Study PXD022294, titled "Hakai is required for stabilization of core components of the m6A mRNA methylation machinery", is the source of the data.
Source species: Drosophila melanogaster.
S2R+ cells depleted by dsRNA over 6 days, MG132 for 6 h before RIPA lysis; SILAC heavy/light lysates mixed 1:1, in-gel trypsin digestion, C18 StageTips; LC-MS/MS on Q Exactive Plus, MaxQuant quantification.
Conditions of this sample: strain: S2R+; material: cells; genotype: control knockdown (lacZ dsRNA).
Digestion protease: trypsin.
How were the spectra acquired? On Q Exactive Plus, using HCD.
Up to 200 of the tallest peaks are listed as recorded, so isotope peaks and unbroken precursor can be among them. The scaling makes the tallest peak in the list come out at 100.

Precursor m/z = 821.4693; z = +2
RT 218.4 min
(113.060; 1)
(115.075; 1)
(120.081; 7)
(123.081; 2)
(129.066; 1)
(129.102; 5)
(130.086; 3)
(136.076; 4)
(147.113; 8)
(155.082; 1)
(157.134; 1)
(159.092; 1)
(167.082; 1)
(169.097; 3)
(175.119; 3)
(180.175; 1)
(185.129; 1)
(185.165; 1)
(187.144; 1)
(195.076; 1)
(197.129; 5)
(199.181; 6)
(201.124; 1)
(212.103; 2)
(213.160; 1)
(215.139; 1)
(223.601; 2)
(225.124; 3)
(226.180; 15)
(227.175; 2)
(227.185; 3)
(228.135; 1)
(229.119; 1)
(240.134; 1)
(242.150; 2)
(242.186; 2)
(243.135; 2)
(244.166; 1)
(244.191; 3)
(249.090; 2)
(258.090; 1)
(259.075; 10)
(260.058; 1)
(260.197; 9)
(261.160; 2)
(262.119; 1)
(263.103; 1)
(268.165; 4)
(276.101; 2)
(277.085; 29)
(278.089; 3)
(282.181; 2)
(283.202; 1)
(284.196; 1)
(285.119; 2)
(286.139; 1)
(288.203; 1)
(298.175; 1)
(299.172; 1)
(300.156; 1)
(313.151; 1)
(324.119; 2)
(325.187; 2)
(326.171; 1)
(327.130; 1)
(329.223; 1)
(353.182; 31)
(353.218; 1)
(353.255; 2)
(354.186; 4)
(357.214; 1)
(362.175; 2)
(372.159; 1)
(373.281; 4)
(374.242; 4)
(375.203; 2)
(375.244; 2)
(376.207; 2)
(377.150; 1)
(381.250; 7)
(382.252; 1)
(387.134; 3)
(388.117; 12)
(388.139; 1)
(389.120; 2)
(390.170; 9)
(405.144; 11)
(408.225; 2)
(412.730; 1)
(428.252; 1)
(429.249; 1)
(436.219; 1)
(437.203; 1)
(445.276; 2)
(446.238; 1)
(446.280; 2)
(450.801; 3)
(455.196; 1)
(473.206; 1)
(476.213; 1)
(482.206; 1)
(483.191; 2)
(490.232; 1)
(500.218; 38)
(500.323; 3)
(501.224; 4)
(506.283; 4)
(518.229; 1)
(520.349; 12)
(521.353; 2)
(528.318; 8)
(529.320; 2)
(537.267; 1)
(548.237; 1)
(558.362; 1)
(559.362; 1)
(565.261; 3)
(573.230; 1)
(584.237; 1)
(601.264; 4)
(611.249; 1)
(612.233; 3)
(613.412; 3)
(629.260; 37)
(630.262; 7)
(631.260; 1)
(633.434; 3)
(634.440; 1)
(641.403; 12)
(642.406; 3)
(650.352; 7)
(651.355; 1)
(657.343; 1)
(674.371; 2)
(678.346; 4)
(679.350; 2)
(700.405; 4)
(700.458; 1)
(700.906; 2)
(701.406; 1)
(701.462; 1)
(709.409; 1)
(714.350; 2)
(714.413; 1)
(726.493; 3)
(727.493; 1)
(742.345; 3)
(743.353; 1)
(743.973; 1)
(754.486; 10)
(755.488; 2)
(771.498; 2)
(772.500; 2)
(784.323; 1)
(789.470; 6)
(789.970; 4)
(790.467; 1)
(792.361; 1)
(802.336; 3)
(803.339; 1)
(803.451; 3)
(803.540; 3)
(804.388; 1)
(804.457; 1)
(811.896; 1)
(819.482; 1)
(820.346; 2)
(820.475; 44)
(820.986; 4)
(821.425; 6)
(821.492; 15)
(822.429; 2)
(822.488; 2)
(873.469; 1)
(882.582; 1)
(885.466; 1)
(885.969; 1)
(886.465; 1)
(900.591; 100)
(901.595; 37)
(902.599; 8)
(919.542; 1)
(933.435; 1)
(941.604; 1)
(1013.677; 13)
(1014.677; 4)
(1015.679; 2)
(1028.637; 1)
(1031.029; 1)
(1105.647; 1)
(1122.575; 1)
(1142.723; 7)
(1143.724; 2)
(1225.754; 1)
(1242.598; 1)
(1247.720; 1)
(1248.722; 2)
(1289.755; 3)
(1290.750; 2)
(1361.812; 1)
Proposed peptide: [-17.0265]-QIQM[+15.9949]EIPGLIFLLK, very high
Chemical formula: C78H128N16O20S | Calculated mass: 1640.9212 Da | Mass error: +1.8 ppm | Intensity explained: 67% | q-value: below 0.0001 | Protein match: Nucleoporin Nup188 (Nup188, A0A0B4K859) | Protein's organism: Drosophila melanogaster | Stretches of unproven order: Q1-I2, G8-L9
Peak identities: 147.113 y(1)+, 260.197 y(2)+, 373.281 y(3)+, 520.349 y(4)+, 633.434 y(5)+, 803.540 y(7)+, 900.591 y(8)+, 450.801 y(8)++, 1013.677 y(9)+, 1142.723 y(10)+, 1289.755 y(11)+, 709.409 y(12)++, 225.124 b(2)+, 353.182 b(3)+, 500.218 b(4)+, 629.260 b(5)+, 742.345 b(6)+, 129.102 y(1)-H2O+, 130.086 y(1)-NH3+, 242.186 y(2)-H2O+, 1225.754 y(11)-CH4SO+, 700.405 y(12)-H2O++, 436.219 b(4)-CH4SO+, 482.206 b(4)-H2O+, 483.191 b(4)-NH3+, 565.261 b(5)-CH4SO+, 611.249 b(5)-H2O+, 612.233 b(5)-NH3+, 678.346 b(6)-CH4SO+, 197.129 a(2)+, 325.187 a(3)+, 601.264 a(5)+, 714.350 a(6)+, 789.470 prec-CH4SO++, 155.082 internal-PG, 199.181 internal-LI-CO, 215.139 internal-EI-CO, 227.175 internal-LI, 242.150 internal-IQ, 243.135 internal-EI, 249.090 internal-M[+15.9949]E-CO, 259.075 internal-M[+15.9949]E-H2O, 261.160 internal-IF, 268.165 internal-IPG, 276.101 internal-QM[+15.9949], 277.085 internal-M[+15.9949]E, 284.196 internal-GLI, 372.159 internal-M[+15.9949]EI-H2O, 374.242 internal-LIF, 381.250 internal-IPGL, 387.134 internal-QM[+15.9949]E-H2O, 390.170 internal-M[+15.9949]EI, 405.144 internal-QM[+15.9949]E, 518.229 internal-IQM[+15.9949]E, 528.318 internal-PGLIF, 641.403 internal-PGLIFL, 120.081 immonium F, 278.089 internal-M[+15.9949]E M+1, 354.186 b(3)+ M+1, 375.244 internal-LIF M+1, 382.252 internal-IPGL M+1, 388.139 internal-QM[+15.9949]E-H2O M+1, 501.224 b(4)+ M+1, 521.353 y(4)+ M+1, 529.320 internal-PGLIF M+1, 630.262 b(5)+ M+1, 631.260 b(5)+ M+2, 634.440 y(5)+ M+1, 642.406 internal-PGLIFL M+1, 679.350 b(6)-CH4SO+ M+1, 700.906 y(12)-H2O++ M+1, 701.406 y(12)-H2O++ M+2, 743.353 b(6)+ M+1, 789.970 prec-CH4SO++ M+1, 790.467 prec-CH4SO++ M+2, 901.595 y(8)+ M+1, 902.599 y(8)+ M+2, 1014.677 y(9)+ M+1, 1015.679 y(9)+ M+2, 1143.724 y(10)+ M+1, 1290.750 y(11)+ M+1